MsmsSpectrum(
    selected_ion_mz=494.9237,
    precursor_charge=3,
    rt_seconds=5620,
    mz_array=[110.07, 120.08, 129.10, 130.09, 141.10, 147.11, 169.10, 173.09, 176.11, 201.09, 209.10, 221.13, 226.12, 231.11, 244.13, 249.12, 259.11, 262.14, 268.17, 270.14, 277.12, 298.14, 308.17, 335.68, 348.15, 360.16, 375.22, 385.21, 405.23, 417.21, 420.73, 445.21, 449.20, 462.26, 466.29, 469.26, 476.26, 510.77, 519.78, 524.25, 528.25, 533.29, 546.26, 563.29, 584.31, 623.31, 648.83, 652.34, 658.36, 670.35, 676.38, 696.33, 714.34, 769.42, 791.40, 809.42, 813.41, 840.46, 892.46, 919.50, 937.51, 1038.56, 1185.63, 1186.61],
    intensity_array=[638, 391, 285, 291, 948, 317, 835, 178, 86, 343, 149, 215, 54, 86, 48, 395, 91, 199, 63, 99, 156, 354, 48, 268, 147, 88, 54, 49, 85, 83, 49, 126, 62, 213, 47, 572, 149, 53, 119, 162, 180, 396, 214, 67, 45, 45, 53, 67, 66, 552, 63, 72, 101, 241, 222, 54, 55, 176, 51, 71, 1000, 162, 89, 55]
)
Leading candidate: PAEFTPAVHASLDK
How sure: 0.99
Alternatives: none in contention
Chemical formula: C67H103N17O21
Calculated monoisotopic mass: 1481.7514 Da
Precursor error: -1.5 ppm
Share of listed intensity explained: 92%
Bonds covered: 12 of 13
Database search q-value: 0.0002
Source protein: Hemoglobin subunit alpha (HBA1, P69905)
Taxon: Homo sapiens
Specificity: one end was not made by the enzyme
Order not fixed by the main ion series: P1-A2
Peak identities: imm H at 110.07, imm F at 120.08, y1-H2O at 129.10, y1-NH3 at 130.09, a2 at 141.10, y1 at 147.11, b2 at 169.10, int(AE-CO) at 173.09, int(AE) at 201.09, int(HA) at 209.10, int(FT-CO) at 221.13, int(FT-H2O) at 231.11, y2-H2O at 244.13, int(FT) at 249.12, int(EF-H2O) at 259.11, y2 at 262.14, int(PAV) at 268.17, a3 at 270.14, int(EF) at 277.12, b3 at 298.14, y6++ at 335.68, int(AEF) at 348.15, y3 at 375.22, y7++ at 385.21, int(PAVH) at 405.23, a4 at 417.21, y8++ at 420.73, b4 at 445.21, int(AEFT) at 449.20, y4 at 462.26, y9++ at 469.26, int(PAVHA) at 476.26, y10-H2O++ at 510.77, y10++ at 519.78, b5-H2O at 528.25, y5 at 533.29, b5 at 546.26, int(PAVHAS) at 563.29, y11-H2O++ at 584.31, y12-H2O++ at 648.83, y6-H2O at 652.34, y6 at 670.35, b7-H2O at 696.33, b7 at 714.34, y7 at 769.42, b8 at 813.41, y8 at 840.46, y9-H2O at 919.50, y9 at 937.51, y10 at 1038.56, y11 at 1185.63

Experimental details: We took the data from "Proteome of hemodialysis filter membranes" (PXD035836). The sample under study is from Homo sapiens. The sample: material: hemodialysis membrane eluate; clinical group: end stage renal disease; treatment: hemodialysis; extract: chaotropic buffer elution; time: day 9; method: Orbitrap Exploris 480 with FAIMS. Protein digestion was performed with trypsin. Fragmentation: HCD.